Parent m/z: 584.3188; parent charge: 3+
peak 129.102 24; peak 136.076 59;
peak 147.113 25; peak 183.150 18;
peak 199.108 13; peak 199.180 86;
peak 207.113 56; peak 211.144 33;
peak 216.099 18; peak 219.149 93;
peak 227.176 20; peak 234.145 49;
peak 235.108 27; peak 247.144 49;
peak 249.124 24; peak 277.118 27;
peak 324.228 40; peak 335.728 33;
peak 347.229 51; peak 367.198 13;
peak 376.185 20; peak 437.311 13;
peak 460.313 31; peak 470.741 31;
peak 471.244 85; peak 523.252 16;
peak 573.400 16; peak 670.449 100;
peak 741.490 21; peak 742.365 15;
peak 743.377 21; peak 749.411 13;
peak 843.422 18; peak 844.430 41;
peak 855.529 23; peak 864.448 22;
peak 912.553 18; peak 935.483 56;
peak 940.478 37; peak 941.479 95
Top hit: VFEFTNTGNAPLIISK (secure)
PTMs: none | Mass error: +2.5 ppm | Share of listed intensity explained: 40% | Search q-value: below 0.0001 | Precursor neutral mass: 1749.935 Da
Labelled peaks:
peak 129.102 24 = y1-H2O; peak 136.076 59 = ?;
peak 147.113 25 = y1; peak 183.150 18 = ?;
peak 199.108 13 = ?; peak 199.180 86 = ?;
peak 207.113 56 = ?; peak 211.144 33 = ?;
peak 216.099 18 = ?; peak 219.149 93 = a2;
peak 227.176 20 = ?; peak 234.145 49 = y2;
peak 235.108 27 = ?; peak 247.144 49 = b2;
peak 249.124 24 = ?; peak 277.118 27 = ?;
peak 324.228 40 = ?; peak 335.728 33 = y6^2+;
peak 347.229 51 = y3; peak 367.198 13 = ?;
peak 376.185 20 = b3; peak 437.311 13 = internal PLII;
peak 460.313 31 = y4; peak 470.741 31 = ?;
peak 471.244 85 = ?; peak 523.252 16 = b4;
peak 573.400 16 = y5; peak 670.449 100 = y6;
peak 741.490 21 = y7; peak 742.365 15 = ?;
peak 743.377 21 = ?; peak 749.411 13 = ?;
peak 843.422 18 = ?; peak 844.430 41 = ?;
peak 855.529 23 = y8; peak 864.448 22 = ?;
peak 912.553 18 = y9; peak 935.483 56 = ?;
peak 940.478 37 = ?; peak 941.479 95 = ?
Probable second peptide in the scan: LIPTDFIGYK (2+, m/z 583.83): b2 (227.176) | b3 (324.228) | y3 (367.198) | y7 (843.422) | y8 (940.478)

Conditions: The sample was prepared from Maribacter sp. MAR_2009_72. The study asks how particle-associated Maribacter strains degrade laminarin without a canonical polysaccharide utilization locus. Maribacter sp. MAR_2009_72 was grown on limiting casamino acids alone or with added laminarin, glucose or galactose, in triplicate cultures, and whole-cell proteomes were compared. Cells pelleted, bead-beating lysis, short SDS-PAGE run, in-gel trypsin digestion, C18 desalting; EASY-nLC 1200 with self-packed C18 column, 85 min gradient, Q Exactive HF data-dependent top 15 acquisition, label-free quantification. The sample: strain: MAR_2009_72 (DSM 29384); material: cells; medium: HaHa_100V with 0.3 g/L casamino acids; treatment: galactose; dose: 2 g/L; time: harvest at OD600 0.25. enzyme=trypsin. The measurements used Q Exactive HF as the mass spectrometer and HCD for fragmentation.